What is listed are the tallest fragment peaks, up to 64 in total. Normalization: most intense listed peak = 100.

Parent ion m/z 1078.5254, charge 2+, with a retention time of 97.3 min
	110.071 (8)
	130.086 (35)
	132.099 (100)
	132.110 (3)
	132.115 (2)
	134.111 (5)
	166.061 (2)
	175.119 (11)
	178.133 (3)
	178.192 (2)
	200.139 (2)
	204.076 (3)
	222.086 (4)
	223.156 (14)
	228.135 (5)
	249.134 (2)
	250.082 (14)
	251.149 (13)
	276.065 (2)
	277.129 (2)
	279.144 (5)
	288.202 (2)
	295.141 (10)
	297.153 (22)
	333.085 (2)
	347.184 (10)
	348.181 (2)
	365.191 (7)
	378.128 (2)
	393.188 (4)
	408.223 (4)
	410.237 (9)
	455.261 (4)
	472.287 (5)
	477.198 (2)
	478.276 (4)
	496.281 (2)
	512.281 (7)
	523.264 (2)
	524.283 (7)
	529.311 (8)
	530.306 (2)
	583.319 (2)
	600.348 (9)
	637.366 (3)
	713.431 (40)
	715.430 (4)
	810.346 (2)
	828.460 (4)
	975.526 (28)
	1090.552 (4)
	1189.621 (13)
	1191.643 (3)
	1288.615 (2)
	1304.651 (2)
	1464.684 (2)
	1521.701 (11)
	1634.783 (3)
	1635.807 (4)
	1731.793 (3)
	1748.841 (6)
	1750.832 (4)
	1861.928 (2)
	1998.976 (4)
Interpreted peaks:
* 175.119 = y1 +R
* 288.202 = y2 +I
* 472.287 = y4 +PS
* 529.311 = y5 +G
* 600.348 = y6 +A
* 713.431 = y7 +I
* 828.460 = y8 +D
* 975.526 = y9 +F
* 1090.552 = y10 +D
* 1189.621 = y11 +V
* 1304.651 = y12 +D
* 1464.684 = y13 +C(cam)
* 1521.701 = y14 +G
* 1634.783 = y15 +L
* 1748.841 = y16 +N
* 1861.928 = y17 +I
* 1998.976 = y18 +H
* 295.141 = b2 +(me2)-EH
* 408.223 = b3 +I
* 455.261 = y4-NH3
* 512.281 = y5-NH3
* 583.319 = y6-NH3
* 1731.793 = y16-NH3
* 277.129 = b2-H2O
* 130.086 = a1
* 200.139 = internal-IN-CO
* 223.156 = internal-HI-CO
* 228.135 = internal-IN
* 251.149 = internal-HI
* 276.065 = internal-C(cam)D
* 333.085 = internal-GC(cam)D
* 365.191 = internal-HIN
* 378.128 = internal-DFD
* 477.198 = internal-DVDF
* 478.276 = internal-HINL
* 110.071 = imm(H)
Peptide call: (me2)-EHINLGC(cam)DVDFDIAGPSIR (0.90)
Chemical formula: C93H146N26O31S; Calculated monoisotopic mass: 2155.0368 Da; Share of listed intensity explained: 56%; Protein match: Non-selective voltage-gated ion channel VDAC1 (Vdac1, Q60932); Location: 134-152; Order not shown by the fragments: P16-S17

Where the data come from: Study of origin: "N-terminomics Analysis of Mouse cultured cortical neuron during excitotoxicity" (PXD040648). Sample source (organism): Mus musculus. The study asks which neuronal proteins are proteolytically processed during glutamate-induced excitotoxicity, using N-terminomics (TAILS) on cultured mouse cortical neurons. Untreated neurons and neurons treated with 100 µM glutamate, with or without 20 µM calpeptin, for 30 or 240 min were differentially dimethyl-labelled and combined 1:1, in three biological replicates. These runs appear to be fractions of a calpeptin plus glutamate, 240 min, replicate 3 mix. Conditions of this sample: strain: C57BL/6; material: primary cortical neurons (embryonic, 7 days in vitro); medium: neurobasal medium with B27; extract: N-terminal peptide enrichment (TAILS); fraction: fraction 2. The peptides result from digestion with trypsin. Acquired on LTQ Orbitrap with HCD.